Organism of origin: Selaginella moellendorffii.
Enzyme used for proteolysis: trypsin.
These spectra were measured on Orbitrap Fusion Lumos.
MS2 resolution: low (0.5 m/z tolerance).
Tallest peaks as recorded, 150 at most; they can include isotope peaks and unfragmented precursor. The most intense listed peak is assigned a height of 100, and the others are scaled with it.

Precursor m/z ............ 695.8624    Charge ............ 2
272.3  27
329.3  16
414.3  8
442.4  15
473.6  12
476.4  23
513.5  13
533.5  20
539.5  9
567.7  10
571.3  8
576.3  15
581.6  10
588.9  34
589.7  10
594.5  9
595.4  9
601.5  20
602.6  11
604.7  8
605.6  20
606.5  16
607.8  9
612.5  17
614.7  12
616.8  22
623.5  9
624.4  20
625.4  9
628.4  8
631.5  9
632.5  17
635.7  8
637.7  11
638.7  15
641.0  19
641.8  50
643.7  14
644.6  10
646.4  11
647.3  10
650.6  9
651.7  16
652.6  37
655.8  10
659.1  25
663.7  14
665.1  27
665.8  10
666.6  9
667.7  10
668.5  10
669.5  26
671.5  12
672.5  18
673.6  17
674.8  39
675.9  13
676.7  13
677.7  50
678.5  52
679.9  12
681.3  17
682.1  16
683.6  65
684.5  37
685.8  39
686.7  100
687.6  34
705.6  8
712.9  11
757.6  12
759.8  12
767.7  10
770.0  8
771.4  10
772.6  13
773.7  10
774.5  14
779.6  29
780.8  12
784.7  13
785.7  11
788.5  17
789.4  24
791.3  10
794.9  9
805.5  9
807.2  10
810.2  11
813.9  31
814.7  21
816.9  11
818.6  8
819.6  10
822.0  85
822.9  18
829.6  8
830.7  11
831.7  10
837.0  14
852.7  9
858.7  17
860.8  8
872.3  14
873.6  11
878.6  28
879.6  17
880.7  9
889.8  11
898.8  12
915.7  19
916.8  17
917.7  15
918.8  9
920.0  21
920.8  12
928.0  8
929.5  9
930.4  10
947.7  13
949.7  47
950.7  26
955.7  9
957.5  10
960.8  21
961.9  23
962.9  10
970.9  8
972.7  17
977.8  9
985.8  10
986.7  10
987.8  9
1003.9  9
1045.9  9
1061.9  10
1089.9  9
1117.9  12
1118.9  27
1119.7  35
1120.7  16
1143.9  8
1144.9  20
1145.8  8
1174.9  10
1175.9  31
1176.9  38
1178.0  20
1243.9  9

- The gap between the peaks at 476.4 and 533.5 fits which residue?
  A difference of 57.1 is observed; it matches glycine (G), residue mass 57.0.

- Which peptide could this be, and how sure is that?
  DVNIAVM[+15.9949]VGGFPR (confidence 0.99)

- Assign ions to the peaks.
  y(2) 272.3
b(3) 329.3
b(4) 442.4
y(4) 476.4
b(5) 513.5
y(5) 533.5
y(11)++ 588.9
b(6)-H2O 594.5
b(6) 612.5
y(6) 632.5
precursor-H2O++ 686.7
y(7) 779.6
b(8) 858.7
y(8) 878.6
y(8) 13C 879.6
b(9) 915.7
y(9) 949.7
y(9) 13C 950.7
b(10)-NH3 955.7
b(10) 972.7
b(11) 1119.7
b(11) 13C 1120.7
y(11) 1176.9
y(11) 13C 1178.0